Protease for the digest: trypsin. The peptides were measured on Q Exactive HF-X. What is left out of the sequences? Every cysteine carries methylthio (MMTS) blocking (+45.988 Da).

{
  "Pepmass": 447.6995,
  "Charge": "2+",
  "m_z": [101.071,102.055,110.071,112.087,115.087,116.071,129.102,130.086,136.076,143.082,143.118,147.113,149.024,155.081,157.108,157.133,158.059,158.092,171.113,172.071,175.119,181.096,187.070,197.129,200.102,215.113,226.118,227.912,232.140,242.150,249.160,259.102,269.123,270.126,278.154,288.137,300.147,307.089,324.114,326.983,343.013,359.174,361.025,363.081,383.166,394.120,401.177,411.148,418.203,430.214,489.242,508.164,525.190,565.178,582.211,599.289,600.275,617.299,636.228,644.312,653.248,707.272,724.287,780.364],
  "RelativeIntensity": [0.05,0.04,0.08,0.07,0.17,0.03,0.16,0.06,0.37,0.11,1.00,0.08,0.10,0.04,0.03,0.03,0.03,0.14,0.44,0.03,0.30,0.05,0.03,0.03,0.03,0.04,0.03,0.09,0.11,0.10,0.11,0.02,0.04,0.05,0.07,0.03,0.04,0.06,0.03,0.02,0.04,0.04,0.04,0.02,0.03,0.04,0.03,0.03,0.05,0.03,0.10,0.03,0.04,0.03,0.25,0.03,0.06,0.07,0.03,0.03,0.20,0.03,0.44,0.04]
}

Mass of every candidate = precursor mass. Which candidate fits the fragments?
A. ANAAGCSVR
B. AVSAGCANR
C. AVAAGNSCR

It is C, AVAAGNSCR. Matched b and y ions stand at 1 for A, 3 for B and 9 for C.

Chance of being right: 99%
Peaks accounted for: 143.12 = a2, 171.11 = b2, 724.29 = y7, 175.12 = y1, 582.21 = y5, 653.25 = y6, 115.09 = int. AA-CO, 158.09 = y1-NH3, 143.08 = int. AA, 242.15 = b3, 112.09 = immonium R-NH3, 307.09 = y2-NH3, 394.12 = y3-NH3, 525.19 = y4, 172.07 = int. GN, 411.15 = y3, 508.16 = y4-NH3, 324.11 = y2, 200.10 = int. AAG, 636.23 = y6-NH3, 157.11 = y1-H2O, 259.10 = int. GNS